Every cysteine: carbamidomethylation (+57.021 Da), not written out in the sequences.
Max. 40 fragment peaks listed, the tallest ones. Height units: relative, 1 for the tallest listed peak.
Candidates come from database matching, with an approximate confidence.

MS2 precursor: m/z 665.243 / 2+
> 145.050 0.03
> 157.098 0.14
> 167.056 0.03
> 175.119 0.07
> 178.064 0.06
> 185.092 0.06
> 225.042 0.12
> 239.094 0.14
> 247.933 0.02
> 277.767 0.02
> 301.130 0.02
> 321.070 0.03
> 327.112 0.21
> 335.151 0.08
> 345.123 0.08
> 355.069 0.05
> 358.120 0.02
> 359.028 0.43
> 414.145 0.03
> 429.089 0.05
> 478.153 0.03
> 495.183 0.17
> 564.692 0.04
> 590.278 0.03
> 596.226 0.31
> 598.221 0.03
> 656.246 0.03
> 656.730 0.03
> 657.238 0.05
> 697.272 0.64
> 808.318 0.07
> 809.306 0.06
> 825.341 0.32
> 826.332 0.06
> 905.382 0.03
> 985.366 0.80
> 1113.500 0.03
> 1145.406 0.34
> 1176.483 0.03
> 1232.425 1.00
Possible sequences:
1) PSCCQTTCCR 99%
Mods: only the fixed ones | Formula: C47H80N18O19S4 | Theoretical neutral mass: 1328.4730 Da | Backbone bonds with an ion: 9 of 9 | Order not shown by the fragments: none
Identified fragments: y1+ (175.119), y2+ (335.151), y3+ (495.183), y4+ (596.226), y5+ (697.272), y6+ (825.341), y7+ (985.366), y8+ (1145.406), y9+ (1232.425), b2+ (185.092), b3+ (345.123), y3-NH3+ (478.153), y6-NH3+ (808.318), y8-NH3++ (564.692), b3-H2O+ (327.112), a2+ (157.098), parent-H2O++ (656.246), parent-NH3++ (656.730), int. CC (321.070)

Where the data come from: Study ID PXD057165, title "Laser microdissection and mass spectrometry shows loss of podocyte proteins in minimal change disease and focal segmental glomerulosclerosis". Sampled organism(s): Homo sapiens. Recorded for this sample: material: kidney glomeruli (laser-microdissected, FFPE biopsy); clinical group: minimal change disease. The digest was prepared with trypsin. Measured on Q Exactive.